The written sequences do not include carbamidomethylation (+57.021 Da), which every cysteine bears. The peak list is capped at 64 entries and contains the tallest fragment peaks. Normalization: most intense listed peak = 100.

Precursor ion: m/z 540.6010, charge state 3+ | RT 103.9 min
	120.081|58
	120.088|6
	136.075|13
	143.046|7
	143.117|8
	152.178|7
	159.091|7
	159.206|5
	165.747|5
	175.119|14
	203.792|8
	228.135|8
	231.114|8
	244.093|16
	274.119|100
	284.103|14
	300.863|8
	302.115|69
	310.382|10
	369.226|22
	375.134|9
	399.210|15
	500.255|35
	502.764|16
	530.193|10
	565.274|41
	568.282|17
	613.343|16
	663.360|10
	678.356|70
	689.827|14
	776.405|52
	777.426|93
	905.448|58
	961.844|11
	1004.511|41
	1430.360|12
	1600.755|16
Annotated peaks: 175.119 [y(1) +R], 399.210 [y(3) +HS], 500.255 [y(4) +T], 613.343 [y(5) +I], 776.405 [y(6) +Y], 905.448 [y(7) +E], 1004.511 [y(8) +V], 502.764 [y(8)^2], 568.282 [y(9)^2 +M], 689.827 [y(11)^2 +NE], 375.134 [NEM internal], 136.075 [imm(Y)]
Likeliest peptide: AGLNEMVEYITHSR (prob. 99%)
Formula: C69H110N20O23S; Calculated monoisotopic mass: 1618.7773 Da; Precursor error: +2.4 ppm; Intensity explained: 32%; Bonds covered: 9 of 13; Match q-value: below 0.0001; From protein: Serine/threonine-protein phosphatase 2A 56 kDa regulatory subunit (Ppp2r5d, Q7TNL5); Location: 140-153; Precursor neutral mass: 1618.781 Da

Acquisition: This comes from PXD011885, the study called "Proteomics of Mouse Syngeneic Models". The sample was sourced from Mus musculus. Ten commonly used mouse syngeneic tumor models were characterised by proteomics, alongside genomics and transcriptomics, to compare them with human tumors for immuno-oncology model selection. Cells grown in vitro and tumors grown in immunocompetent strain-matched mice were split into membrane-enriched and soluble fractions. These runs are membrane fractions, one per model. Recorded for this sample: strain: MC38; tumor type: colorectal cancer; extract: membrane-enriched fraction. For digestion, trypsin was used. Instrument: Q Exactive; fragmentation: HCD.